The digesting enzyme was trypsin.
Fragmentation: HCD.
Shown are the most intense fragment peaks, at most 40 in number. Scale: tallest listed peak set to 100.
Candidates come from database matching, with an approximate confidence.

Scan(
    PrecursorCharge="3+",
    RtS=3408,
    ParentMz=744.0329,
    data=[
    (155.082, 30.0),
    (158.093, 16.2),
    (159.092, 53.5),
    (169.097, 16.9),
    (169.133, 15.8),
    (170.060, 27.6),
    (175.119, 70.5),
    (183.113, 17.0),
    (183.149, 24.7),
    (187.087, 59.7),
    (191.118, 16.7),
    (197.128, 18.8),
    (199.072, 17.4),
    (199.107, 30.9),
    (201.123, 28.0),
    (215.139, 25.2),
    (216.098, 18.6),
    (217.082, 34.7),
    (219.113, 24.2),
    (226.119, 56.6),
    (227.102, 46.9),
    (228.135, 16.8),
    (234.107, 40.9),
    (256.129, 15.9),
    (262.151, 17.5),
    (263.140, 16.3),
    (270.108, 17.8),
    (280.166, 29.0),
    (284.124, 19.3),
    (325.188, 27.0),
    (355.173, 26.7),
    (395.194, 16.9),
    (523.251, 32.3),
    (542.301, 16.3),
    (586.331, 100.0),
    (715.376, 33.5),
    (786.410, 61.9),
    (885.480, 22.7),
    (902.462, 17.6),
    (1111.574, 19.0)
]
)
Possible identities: {"FASELAWADAGPEVAEPQVSR": "probable, 90%"}
Elemental formula: C99H148N26O33
Monoisotopic mass: 2229.0702 Da
Intensity explained: 45%
Bonds covered: 8 of 20
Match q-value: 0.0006
Order not shown by the fragments: F1-A2, S3-G11, P12-E13, P17-V19
Labelled peaks:
158.093 y1-NH3
159.092 imm W
175.119 y1
191.118 a2
219.113 b2
226.119 AGP internal
262.151 y2
284.124 GPE internal
325.188 PQV internal
586.331 y5
715.376 y6
786.410 y7
885.480 y8
1111.574 y10